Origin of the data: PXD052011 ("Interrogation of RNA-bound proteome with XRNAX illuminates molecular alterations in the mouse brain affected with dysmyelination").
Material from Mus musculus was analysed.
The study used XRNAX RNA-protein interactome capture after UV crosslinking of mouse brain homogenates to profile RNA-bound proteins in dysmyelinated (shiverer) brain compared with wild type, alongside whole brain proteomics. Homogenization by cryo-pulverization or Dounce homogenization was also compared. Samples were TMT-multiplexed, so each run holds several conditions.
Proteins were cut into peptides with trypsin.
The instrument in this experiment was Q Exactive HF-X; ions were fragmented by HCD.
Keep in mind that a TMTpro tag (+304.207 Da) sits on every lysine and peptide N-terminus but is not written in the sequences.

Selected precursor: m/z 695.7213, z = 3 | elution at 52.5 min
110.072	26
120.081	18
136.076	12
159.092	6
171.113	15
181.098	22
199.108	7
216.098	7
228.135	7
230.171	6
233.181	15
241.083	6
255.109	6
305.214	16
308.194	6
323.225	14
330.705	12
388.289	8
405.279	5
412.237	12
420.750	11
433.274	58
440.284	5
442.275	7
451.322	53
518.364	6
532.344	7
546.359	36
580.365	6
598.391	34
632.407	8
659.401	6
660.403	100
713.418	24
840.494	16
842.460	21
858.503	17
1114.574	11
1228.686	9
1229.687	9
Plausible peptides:
1. QINPTLGSQEDFK, probability 99%
Modifications: only the fixed ones
Molecular formula: C80[13C]14H151N19[15N]4O29
Precursor mass error: +1.0 ppm
Bonds covered: 9 of 12
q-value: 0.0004
Protein: Amino acid transporter heavy chain SLC3A2 (Slc3a2, P10852)
Location: 172-184
Order not fixed by the main ion series: P4-T5, G7-Q9
Assigned peaks:
120.081,immonium F
171.113,internal LG
181.098,internal PT-H2O
199.108,internal PT
216.098,internal SQ
228.135,internal IN
305.214,tag ion
405.279,a1+
433.274,b1+
451.322,y1+
518.364,a2+
546.359,b2+
598.391,y2+
632.407,a3+
660.403,b3+
713.418,y3+
840.494,b5-H2O+
842.460,y4+
858.503,b5+
1114.574,y7+